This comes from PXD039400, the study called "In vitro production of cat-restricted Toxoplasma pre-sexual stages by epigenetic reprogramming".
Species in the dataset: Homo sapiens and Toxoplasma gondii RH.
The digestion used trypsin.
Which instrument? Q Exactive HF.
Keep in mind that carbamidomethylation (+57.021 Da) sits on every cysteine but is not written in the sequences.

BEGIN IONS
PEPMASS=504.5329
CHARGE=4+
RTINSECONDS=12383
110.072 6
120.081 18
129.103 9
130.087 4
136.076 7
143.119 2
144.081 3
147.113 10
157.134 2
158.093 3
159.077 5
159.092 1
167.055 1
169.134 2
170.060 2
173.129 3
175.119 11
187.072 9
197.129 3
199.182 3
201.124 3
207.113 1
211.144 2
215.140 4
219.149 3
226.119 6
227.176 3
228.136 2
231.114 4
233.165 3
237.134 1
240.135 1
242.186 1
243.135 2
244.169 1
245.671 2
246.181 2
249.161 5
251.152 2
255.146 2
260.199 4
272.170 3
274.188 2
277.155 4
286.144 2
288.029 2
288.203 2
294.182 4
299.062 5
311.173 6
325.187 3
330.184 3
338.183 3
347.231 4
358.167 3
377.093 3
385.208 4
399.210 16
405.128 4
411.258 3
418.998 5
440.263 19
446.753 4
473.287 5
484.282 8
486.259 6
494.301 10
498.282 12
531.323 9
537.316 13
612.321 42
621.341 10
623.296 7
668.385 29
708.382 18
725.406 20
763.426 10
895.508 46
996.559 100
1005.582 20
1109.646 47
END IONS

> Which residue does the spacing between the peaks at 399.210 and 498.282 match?
Subtraction gives 99.072, which matches the residue mass of valine (V) (99.068).

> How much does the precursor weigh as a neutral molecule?
The calculation (m/z − 1.00728) × 4 returns 2014.102 Da.

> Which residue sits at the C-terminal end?
Arginine (R)

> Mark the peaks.
imm(H) 110.072
y1-17 158.093
a2 159.077
int VP-28 169.134
int SL-28 173.129
y1 175.119
b2 187.072
int VP 197.129
int LL-28 199.182
int SL 201.124
int LT 215.140
int LL 227.176
int LN 228.136
int VH 237.134
int HL 251.152
int PSSL 385.208
y3 399.210
y4 498.282
y5 612.321
int PSSLVH 621.341
y6-17 708.382
y6 725.406
y8 895.508
y9 996.559
y10 1109.646

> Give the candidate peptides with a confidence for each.
GEVPSSLVHLTGLLNVSHR (prob. 0.99)

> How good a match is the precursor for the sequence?
Against the calculated m/z of 504.5313, the error is +3.2 ppm.